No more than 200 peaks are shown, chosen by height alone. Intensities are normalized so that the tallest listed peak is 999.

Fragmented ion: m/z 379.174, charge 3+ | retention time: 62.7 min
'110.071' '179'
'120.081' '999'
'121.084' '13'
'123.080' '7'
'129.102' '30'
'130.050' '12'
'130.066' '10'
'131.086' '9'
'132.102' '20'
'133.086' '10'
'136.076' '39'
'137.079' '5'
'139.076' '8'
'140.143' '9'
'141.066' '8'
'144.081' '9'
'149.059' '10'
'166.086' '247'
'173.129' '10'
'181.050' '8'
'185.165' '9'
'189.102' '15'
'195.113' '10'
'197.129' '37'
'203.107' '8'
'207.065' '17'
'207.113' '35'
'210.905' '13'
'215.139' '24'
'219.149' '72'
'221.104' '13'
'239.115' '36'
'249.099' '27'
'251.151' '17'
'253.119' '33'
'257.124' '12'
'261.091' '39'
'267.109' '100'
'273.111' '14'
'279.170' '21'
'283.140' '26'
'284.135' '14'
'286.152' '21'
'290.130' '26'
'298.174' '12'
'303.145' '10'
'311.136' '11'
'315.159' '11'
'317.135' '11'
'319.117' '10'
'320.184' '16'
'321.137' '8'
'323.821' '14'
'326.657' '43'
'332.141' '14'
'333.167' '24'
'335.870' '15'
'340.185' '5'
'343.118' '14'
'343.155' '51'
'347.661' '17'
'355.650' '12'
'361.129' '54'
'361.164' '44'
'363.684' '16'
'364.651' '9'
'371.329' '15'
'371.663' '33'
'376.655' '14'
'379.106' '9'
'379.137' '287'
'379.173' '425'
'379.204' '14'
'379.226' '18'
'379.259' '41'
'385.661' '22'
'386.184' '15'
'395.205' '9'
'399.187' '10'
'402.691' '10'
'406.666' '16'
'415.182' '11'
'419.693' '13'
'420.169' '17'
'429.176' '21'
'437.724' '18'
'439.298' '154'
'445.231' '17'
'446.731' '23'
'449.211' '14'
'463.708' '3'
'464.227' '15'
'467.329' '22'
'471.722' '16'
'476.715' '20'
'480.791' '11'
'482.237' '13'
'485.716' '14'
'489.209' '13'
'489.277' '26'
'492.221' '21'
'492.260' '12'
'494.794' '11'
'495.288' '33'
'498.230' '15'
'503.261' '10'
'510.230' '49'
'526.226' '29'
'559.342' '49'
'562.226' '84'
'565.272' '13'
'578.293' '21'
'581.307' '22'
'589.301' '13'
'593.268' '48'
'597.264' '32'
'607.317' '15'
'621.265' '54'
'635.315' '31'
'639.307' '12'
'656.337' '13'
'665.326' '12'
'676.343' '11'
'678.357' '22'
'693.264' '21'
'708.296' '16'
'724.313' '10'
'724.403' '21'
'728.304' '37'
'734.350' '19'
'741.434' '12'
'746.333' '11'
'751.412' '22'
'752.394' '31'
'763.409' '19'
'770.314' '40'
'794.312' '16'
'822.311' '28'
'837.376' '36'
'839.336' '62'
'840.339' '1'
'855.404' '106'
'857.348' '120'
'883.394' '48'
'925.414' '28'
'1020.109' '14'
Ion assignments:
110.071	H immonium
120.081	F immonium
121.084	F immonium isotope
166.086	y1
189.102	b3-H2O++
239.115	a2
249.099	b2-H2O
253.119	y2
261.091	int. ME
267.109	b2
321.137	b5++
376.655	b6-H2O++
379.173	precursor+++
385.661	b6++
395.205	b3
476.715	b8-H2O++
482.237	a4
485.716	b8++
492.221	b4-H2O
510.230	b4
770.314	b6
855.404	a7
883.394	b7
Hits:
1. HEKDMELSF | 98%
Elemental formula: C49H74N12O17S | Calculated monoisotopic mass: 1134.5016 Da | Precursor neutral mass: 1134.500 Da | Order taken from the database: H1-E2

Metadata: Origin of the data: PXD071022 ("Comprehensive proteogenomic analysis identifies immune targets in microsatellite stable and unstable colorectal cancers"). Sample source (organism): Homo sapiens. Conditions of this sample: material: primary tumor tissue (large intestine); clinical group: colorectal adenocarcinoma; extract: HLA class I peptides (W6/32 immunoprecipitation). No protease was added before measurement. The instrument in this experiment was Orbitrap Ascend.